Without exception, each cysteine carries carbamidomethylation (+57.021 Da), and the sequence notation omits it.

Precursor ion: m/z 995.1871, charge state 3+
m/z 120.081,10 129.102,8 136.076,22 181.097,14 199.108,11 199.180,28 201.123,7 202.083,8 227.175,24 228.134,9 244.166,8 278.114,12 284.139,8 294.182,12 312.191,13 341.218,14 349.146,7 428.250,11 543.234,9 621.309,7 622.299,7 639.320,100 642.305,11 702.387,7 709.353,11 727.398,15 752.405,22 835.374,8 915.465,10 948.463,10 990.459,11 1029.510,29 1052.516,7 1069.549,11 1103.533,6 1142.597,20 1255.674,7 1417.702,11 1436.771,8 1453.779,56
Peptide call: ILNSPWMQVYNALPTLINYLPGSHNK (90%)
Mods: none
Calculated monoisotopic mass: 2982.5426 Da
Precursor error: -1.0 ppm
Matched intensity: 85%
Bonds covered: 12 of 25
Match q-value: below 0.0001
Protein: Cytochrome P450 2C55 (Cyp2c55, Q9D816)
Protein positions: 207-232
Protein's organism: Mus musculus
Precursor neutral mass: 2982.539 Da
Order not shown by the fragments: P5-V9, Y10-A12, P14-T15, P21-K26
Peak labels:
m/z 129.102: y1-H2O+
m/z 136.076: Imm-Y
m/z 181.097: PT-H2O internal
m/z 199.108: PT internal
m/z 199.180: a2+
m/z 202.083: NS internal
m/z 227.175: b2+
m/z 228.134: LN internal
m/z 278.114: YN internal
m/z 284.139: PW internal
m/z 294.182: LPT-H2O internal
m/z 312.191: LPT internal
m/z 341.218: b3+
m/z 428.250: b4+
m/z 543.234: PWMQ internal
m/z 621.309: y6-H2O+
m/z 622.299: y6-NH3+
m/z 639.320: y6+
m/z 642.305: PWMQV internal
m/z 727.398: y13++
m/z 752.405: y7+
m/z 915.465: y8+
m/z 1029.510: y9+
m/z 1052.516: b9-NH3+
m/z 1069.549: b9+
m/z 1142.597: y10+
m/z 1255.674: y11+
m/z 1417.702: b12+
m/z 1453.779: y13+

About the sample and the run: Species sampled: Mus musculus. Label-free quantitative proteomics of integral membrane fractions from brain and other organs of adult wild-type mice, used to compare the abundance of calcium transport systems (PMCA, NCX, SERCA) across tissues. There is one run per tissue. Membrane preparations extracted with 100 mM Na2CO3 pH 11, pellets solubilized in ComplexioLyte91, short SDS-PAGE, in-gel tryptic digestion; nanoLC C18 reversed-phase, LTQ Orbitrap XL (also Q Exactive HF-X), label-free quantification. The sample: genotype: wild type; material: intestine; extract: integral membrane fraction (carbonate-extracted); time: adult. The peptides come from proteins digested with trypsin.